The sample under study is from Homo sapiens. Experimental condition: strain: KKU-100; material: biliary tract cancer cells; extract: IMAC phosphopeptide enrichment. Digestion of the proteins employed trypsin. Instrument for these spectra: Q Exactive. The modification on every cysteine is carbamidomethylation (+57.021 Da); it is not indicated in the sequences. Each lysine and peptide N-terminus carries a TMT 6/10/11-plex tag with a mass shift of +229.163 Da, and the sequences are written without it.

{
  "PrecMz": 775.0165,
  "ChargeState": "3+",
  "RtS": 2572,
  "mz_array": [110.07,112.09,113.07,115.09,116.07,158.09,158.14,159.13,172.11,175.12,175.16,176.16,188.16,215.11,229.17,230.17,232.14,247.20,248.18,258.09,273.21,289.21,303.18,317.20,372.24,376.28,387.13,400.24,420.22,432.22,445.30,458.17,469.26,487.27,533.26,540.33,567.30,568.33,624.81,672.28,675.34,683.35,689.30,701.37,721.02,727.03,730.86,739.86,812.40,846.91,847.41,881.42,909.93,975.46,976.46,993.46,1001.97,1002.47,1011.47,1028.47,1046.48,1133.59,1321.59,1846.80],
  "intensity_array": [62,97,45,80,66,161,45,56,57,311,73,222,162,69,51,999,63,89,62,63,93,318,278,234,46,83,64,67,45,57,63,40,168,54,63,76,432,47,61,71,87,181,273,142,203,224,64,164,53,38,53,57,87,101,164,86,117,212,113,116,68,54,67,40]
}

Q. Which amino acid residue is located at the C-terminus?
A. That is arginine (R).

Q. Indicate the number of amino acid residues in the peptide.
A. Residue count: 16.

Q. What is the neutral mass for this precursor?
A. Multiplying (m/z − 1.00728) by 3 gives a neutral mass of 2322.028 Da.

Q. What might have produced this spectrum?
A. SM[Oxidation]S[Phospho]VDETDKSPCEAGR 98%

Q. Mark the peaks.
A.
ion	m/z
imm(R-17)	112.09
y1-17	158.09
y1	175.12
y2-17	215.11
whole tag	230.17
y2	232.14
a1	289.21
y3	303.18
b1	317.20
internal PCE	387.13
b2-64	400.24
y4	432.22
internal PCEA	458.17
b3-98	533.26
y8(2+)	567.30
y9(2+)	624.81
y6-17	672.28
y10(2+)	675.34
y6	689.30
y11-18(2+)	730.86
y11(2+)	739.86
y13(2+)	846.91
y13(2+) 13C	847.41
y14-98(2+)	881.42
y8	1133.59